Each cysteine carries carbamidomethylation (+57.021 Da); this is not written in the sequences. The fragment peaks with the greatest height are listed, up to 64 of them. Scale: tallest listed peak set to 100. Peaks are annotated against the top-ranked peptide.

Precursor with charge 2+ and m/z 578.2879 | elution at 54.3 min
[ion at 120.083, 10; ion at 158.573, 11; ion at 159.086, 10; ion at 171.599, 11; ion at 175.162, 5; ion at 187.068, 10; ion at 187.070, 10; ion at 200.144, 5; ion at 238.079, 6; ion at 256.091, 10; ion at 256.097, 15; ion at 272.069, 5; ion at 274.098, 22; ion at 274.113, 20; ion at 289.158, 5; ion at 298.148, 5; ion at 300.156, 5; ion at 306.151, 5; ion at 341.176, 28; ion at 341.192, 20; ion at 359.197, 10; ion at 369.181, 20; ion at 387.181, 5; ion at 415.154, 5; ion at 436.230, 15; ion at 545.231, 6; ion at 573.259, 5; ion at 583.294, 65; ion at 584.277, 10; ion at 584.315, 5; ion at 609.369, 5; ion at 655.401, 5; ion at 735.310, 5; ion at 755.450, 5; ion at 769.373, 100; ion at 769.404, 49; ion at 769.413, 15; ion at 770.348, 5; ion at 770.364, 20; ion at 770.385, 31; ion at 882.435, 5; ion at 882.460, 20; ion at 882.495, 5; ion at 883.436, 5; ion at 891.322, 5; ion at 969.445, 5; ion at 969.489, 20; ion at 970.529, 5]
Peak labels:
y(2) +NR 289.158
y(3) +F 436.230
y(4) +F 583.294
y(5) +W 769.373
y(6) +L 882.460
y(7) +S 969.489
b(2) +AD 187.070
b(3) +S 274.098
b(4) +L 387.181
b(5) +W 573.259
b(3)-H2O 256.091
b(4)-H2O 369.181
Imm-F 120.083
Interpretation: ADSLWFFNR
Confidence in the match: 90%
Modified residues: none; Chemical formula: C55H74N14O14; Error: +9.0 ppm; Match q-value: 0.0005

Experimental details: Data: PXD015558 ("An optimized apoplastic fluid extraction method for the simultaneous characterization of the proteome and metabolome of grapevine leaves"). The sample was taken from Vitis vinifera. The study optimises a vacuum-infiltration-centrifugation method to extract apoplastic fluid from grapevine leaves for simultaneous proteome and metabolome profiling. Two cultivars, Trincadeira and Regent, were sampled from clonal plants. Proteins were fractionated by 1D gel and digested in-gel. The sample: material: leaf apoplastic fluid; extract: apoplastic proteins, methanol/ammonium acetate precipitated, in-gel trypsin digest. Protease for the digest: trypsin. The instrument used was TripleTOF 6600.